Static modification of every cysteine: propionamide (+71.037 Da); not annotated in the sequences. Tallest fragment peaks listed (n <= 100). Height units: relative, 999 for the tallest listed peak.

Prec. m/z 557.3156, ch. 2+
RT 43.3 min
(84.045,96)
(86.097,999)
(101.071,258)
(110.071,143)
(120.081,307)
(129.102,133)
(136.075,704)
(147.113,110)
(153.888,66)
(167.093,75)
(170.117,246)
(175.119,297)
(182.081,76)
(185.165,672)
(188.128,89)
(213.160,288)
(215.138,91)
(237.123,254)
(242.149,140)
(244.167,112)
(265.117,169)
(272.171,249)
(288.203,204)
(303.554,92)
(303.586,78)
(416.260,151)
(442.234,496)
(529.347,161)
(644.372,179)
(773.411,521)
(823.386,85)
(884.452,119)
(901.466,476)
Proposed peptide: VLQEDIQLR
Confidence: 99%
Other contenders: none found
Mods: none
Molecular formula: C48H84N14O16
Mass error: -2.1 ppm
Share of listed intensity explained: 62%
Protein match: Dystonin (DST, A0AAA9SCC2)
Protein's organism: Bos taurus
Precursor neutral mass: 1112.617 Da
Peak assignments: immonium E-H2O 84.045 | immonium L/I 86.097 | immonium Q 101.071 | y1 175.119 | a2 185.165 | b2 213.160 | int LQ 242.149 | y2 288.203 | y3 416.260 | y7-H2O++ 442.234 | y4 529.347 | y5 644.372 | y6 773.411 | y7-NH3 884.452 | y7 901.466

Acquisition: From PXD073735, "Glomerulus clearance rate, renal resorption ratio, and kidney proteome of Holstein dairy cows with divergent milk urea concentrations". The sample was prepared from Bos taurus. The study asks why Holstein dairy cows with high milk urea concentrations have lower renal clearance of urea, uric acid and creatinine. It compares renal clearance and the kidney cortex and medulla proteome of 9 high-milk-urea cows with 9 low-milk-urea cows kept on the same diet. Experimental condition: strain: German Holstein; material: kidney cortex and medulla; medium: total mixed ration, 15% crude protein. For digestion, trypsin was used. Which instrument? Q Exactive HF.